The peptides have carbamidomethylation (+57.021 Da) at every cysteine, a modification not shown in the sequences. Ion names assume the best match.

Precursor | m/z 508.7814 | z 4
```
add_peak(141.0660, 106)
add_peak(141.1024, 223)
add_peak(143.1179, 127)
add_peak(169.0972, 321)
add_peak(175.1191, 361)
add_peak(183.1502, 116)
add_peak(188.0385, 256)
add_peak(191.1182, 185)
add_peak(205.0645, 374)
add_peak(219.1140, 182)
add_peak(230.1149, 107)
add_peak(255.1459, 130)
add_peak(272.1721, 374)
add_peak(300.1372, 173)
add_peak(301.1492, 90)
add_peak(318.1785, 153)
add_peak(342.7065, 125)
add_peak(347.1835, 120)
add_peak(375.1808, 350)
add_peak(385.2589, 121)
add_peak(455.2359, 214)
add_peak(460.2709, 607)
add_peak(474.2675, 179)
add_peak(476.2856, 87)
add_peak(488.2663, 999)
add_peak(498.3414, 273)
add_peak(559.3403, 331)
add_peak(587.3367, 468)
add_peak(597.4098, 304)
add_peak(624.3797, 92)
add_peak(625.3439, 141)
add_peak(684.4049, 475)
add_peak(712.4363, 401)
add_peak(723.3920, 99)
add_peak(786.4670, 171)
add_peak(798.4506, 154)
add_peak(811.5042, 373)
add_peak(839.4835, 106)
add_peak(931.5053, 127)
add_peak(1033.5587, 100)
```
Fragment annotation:
318.1785 → y3 +NGK
455.2359 → y4 +H
625.3439 → y6 +AV
839.4835 → y8 +TI
1033.5587 → y10 +GH
723.3920 → y14(2+)
375.1808 → b3 +RSM
488.2663 → b4 +I
587.3367 → b5 +V
301.1492 → y3-NH3
347.1835 → a3
460.2709 → a4
559.3403 → a5
300.1372 → int. PAM
Matches:
- RSMIVPAMLGHTIAVHNGK 90%
Error: +4.7 ppm | Explained intensity: 41% | Backbone bonds with an ion: 8 of 18 | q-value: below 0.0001 | Measured neutral mass: 2031.096 Da

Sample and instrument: Sample organism: Streptomyces peucetius subsp. caesius. Proteolytic enzyme: trypsin. The peptide ions were fragmented by HCD; the mass spectrometer was Q Exactive HF.